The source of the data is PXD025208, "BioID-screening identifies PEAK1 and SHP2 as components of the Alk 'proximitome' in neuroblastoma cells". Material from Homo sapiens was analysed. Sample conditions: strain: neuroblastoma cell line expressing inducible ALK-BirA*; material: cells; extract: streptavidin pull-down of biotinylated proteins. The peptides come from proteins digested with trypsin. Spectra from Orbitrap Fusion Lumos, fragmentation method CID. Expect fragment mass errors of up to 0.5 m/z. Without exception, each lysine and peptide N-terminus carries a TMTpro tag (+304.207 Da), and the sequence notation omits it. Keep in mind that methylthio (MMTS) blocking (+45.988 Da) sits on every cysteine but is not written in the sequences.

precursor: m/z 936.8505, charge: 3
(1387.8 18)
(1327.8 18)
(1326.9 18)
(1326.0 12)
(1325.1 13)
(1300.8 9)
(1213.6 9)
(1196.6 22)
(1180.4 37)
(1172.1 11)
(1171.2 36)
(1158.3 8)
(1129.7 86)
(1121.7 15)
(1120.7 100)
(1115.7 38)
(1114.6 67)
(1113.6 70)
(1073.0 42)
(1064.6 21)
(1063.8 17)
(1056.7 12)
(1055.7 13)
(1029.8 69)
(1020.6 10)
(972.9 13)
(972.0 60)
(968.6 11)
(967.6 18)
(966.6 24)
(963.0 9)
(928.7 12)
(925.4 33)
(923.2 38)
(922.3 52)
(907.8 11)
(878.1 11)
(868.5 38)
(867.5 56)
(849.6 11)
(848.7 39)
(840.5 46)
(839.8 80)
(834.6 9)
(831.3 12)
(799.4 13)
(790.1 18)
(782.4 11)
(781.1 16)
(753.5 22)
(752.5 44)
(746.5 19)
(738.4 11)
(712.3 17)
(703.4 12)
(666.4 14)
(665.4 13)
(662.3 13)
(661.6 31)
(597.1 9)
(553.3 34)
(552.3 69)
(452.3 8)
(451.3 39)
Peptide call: LVSNHSLHETSSVFVDSLTK, probability 99%
Modified residues: only the fixed ones
Elemental formula: C112[13C]14H204N28[15N]4O39
Monoisotopic mass: 2807.5315 Da
Error: -0.6 ppm
Explained intensity: 42%
Bonds covered: 11 of 19
From protein: Filamin-A (FLNA, P21333)
Protein's organism: Homo sapiens
Measured neutral mass: 2807.530 Da
Marked peaks: 451.3 [y1], 552.3 [y2], 665.4 [y3], 752.5 [y4], 867.5 [y5], 966.6 [y6], 1113.6 [y7], 1196.6 [y19 2+], 1055.7 [b7], 661.6 [b9 2+], 799.4 [b12 2+], 848.7 [b13 2+], 922.3 [b14 2+], 972.0 [b15 2+], 1073.0 [b17 2+], 746.5 [b11-H2O 2+], 790.1 [b12-H2O 2+], 452.3 [y1 iso1], 553.3 [y2 iso1], 753.5 [y4 iso1], 868.5 [y5 iso1], 967.6 [y6 iso1]